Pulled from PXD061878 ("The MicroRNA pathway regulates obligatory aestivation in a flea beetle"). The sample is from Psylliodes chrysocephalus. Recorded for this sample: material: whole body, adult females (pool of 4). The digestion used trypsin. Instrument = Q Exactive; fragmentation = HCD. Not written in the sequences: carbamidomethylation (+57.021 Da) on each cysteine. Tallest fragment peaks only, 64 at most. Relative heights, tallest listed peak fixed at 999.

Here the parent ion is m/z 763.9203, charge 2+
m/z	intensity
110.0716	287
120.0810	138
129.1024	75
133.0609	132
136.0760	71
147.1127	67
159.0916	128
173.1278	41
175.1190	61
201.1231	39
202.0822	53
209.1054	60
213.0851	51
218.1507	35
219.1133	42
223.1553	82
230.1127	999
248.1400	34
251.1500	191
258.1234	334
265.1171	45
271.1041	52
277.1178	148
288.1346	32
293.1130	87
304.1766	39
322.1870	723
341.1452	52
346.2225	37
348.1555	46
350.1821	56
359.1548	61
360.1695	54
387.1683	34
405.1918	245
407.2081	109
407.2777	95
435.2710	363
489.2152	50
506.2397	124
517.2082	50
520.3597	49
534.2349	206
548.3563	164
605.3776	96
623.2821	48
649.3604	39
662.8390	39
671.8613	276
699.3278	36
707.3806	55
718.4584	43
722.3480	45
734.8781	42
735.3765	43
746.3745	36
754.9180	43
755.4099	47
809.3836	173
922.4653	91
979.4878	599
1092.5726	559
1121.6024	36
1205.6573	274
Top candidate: IAHLLGLSVTDMTR (99%)
Formula: C66H115N19O20S | Bond coverage: 11 of 13 | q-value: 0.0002 | Protein match: Myosin heavy chain, non-muscle (PSYICH_LOCUS2261, A0A9P0CKH4) | Protein positions: 412-425 | Protein's organism: Psylliodes chrysocephalus | Neutral mass: 1525.826 Da | Stretches of unproven order: T10-D11, M12-T13
Peak assignments: 175.12 -> y1, 407.21 -> y3, 623.28 -> y5, 722.35 -> y6, 809.38 -> y7, 405.19 -> y7(2+), 922.47 -> y8, 979.49 -> y9, 1092.57 -> y10, 1205.66 -> y11, 671.86 -> y12(2+), 707.38 -> y13(2+), 322.19 -> b3, 435.27 -> b4, 548.36 -> b5, 605.38 -> b6, 718.46 -> b7, 304.18 -> b3-18, 407.28 -> a4, 520.36 -> a5, 754.92 -> precursor-18(2+), 755.41 -> precursor-17(2+), 173.13 -> internal LS-28, 201.12 -> internal LS, 209.11 -> internal AH, 223.16 -> internal HL-28, 251.15 -> internal HL, 110.07 -> imm(H)